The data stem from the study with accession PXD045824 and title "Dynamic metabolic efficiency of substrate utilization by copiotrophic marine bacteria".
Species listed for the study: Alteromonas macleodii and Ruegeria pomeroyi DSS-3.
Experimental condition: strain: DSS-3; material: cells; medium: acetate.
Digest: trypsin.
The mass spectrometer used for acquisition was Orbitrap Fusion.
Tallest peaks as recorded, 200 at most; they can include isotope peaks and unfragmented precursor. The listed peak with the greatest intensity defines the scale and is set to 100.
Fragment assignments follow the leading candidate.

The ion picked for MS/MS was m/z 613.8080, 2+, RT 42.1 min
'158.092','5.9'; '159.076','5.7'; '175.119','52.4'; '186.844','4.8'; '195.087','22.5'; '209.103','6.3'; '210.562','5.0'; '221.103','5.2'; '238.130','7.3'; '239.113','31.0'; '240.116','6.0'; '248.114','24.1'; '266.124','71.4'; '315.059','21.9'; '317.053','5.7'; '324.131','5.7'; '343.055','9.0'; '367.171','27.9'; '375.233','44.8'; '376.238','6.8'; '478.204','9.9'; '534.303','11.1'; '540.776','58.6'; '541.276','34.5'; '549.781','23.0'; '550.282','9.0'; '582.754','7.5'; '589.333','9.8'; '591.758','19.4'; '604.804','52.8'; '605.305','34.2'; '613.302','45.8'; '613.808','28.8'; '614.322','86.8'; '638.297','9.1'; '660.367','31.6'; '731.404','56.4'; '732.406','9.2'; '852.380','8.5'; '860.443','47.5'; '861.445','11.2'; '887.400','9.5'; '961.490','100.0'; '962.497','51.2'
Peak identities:
- 175.12: y1 +R
- 375.23: y3 +IS
- 589.33: y5 +VD
- 660.37: y6 +A
- 731.40: y7 +A
- 860.44: y8 +E
- 961.49: y9 +T
- 549.78: y10^2 +H
- 266.12: b3 +AGH
- 367.17: b4 +T
- 638.30: b7 +EAA
- 852.38: b9 +VD
- 158.09: y1-NH3
- 540.78: y10-H2O^2
- 248.11: b3-H2O
- 478.20: b5-H2O
- 238.13: a3
- 604.80: p-H2O^2
- 613.81: p^2
- 195.09: GH internal
- 221.10: HT-H2O internal
- 239.11: HT internal
- 240.12: HT internal 13C
- 376.24: y3 13C
- 541.28: y10-H2O^2 13C
- 550.28: y10^2 13C
- 605.31: p-H2O^2 13C
- 732.41: y7 13C
- 861.45: y8 13C
- 962.50: y9 13C
Call: AGHTEAAVDISR
Posterior probability: 99%
PTMs: none | Formula: C50H83N17O19 | Monoisotopic mass: 1225.6051 Da | Precursor error: -3.0 ppm | Bond coverage: 8 of 11 | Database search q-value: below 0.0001 | Source protein: 3,4-dihydroxy-2-butanone 4-phosphate synthase (ribB, Q5LSK6) | Precursor neutral mass: 1225.601 Da | Stretches of unproven order: A1-G2, V8-D9, I10-S11